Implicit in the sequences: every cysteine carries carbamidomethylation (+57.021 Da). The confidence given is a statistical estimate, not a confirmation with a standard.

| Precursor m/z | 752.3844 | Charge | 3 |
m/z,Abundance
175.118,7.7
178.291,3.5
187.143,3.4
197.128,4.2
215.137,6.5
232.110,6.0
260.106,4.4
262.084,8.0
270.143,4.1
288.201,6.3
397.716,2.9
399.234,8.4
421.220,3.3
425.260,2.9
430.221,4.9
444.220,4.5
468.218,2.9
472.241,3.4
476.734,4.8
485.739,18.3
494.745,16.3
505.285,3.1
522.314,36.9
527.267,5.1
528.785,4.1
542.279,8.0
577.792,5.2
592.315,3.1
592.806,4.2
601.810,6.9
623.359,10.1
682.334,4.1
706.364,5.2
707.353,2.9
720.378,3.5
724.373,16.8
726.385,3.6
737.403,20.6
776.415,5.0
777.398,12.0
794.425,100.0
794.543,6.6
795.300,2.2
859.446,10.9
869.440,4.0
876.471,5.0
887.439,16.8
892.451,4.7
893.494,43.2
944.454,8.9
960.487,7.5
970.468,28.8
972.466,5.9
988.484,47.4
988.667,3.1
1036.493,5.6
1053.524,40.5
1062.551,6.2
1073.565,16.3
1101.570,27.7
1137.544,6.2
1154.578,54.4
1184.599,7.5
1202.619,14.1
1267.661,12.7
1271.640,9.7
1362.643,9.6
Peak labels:
175.118: y1
215.137: a2
232.110: CV-CO internal
260.106: CV internal
262.084: TC internal
288.201: y2
397.716: y7++
399.234: b3
425.260: y3
444.220: b8++
485.739: b9-H2O++
494.745: b9++
505.285: y4-NH3
522.314: y4
527.267: y9++
542.279: b10-H2O++
577.792: y10++
592.315: b6-H2O
592.806: b11-H2O++
601.810: b11++
623.359: y5
706.364: b7-H2O
707.353: b7-NH3
720.378: y6-NH3
724.373: b7
737.403: y6
776.415: y7-H2O
777.398: y7-NH3
794.425: y7
859.446: a8
876.471: y8-NH3
887.439: b8
893.494: y8
960.487: a9
970.468: b9-H2O
988.484: b9
1036.493: y9-NH3
1053.524: y9
1073.565: a10
1101.570: b10
1137.544: y10-NH3
1154.578: y10
1184.599: b11-H2O
1202.619: b11
1267.661: y11
1362.643: b12
Proposed sequence: EIRPGGNYTITCVGNTPHLR
Confidence in the match: 0.99
Modifications: only the fixed ones
Precursor mass error: +1.6 ppm
Share of listed intensity explained: 88%
Cleavages seen: 14 of 19
Protein's organism: Mus musculus
Stretches of unproven order: E1-R3, P4-N7

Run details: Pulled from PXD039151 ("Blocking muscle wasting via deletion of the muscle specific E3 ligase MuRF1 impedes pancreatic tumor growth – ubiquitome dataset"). The sample originates from Mus musculus. The study asks whether the muscle-specific E3 ubiquitin ligase MuRF1 is required for muscle wasting caused by pancreatic cancer. Wild-type and MuRF1 knockout mice received orthotopic KPC pancreatic tumor cells or saline (sham), and tibialis anterior muscles were collected over tumor progression. This dataset covers the ubiquitinome, measured on pooled muscle samples per group. The sample: material: tibialis anterior muscle (pooled); extract: diGly (K-ε-GG) ubiquitin remnant peptide enrichment. Proteolysis: trypsin. Instrument: Orbitrap Fusion Lumos; fragmentation: HCD.